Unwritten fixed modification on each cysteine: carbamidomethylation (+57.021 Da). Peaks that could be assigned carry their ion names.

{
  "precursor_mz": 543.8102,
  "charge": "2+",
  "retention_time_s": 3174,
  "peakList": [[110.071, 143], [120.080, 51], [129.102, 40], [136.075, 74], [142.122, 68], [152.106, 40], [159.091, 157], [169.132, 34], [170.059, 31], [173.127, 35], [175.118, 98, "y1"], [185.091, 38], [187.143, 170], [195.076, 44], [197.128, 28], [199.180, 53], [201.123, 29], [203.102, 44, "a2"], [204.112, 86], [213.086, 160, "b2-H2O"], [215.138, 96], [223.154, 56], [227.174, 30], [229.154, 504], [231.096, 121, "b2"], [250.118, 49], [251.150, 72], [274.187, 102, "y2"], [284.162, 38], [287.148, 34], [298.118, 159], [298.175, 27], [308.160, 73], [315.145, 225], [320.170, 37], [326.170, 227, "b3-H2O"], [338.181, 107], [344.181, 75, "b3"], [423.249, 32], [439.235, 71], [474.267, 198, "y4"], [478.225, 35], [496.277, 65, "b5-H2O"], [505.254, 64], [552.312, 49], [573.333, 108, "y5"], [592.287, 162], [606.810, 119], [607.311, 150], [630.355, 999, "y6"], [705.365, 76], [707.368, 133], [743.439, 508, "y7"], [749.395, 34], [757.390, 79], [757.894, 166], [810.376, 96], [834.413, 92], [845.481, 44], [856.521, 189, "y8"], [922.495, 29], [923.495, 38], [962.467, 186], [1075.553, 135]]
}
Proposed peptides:
- ETILGVAEVR [99%]
PTMs: none
Chemical formula: C47H83N13O16
Theoretical neutral mass: 1085.6081 Da
Precursor mass error: -2.0 ppm
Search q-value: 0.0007
Measured neutral mass: 1085.606 Da
Order taken from the database: E1-T2, A7-E8
Likely interfering peptide: LTSIHIQELSCVAR, charge 3, m/z 542.96; its peaks: b2 215.138, y4 505.254, b5 552.312, y5 592.287, y6 705.365, y7 834.413, b8 922.495, y8 962.467, y9 1075.553

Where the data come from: Enzyme: trypsin. The instrument was LTQ Orbitrap, and the fragmentation method was HCD.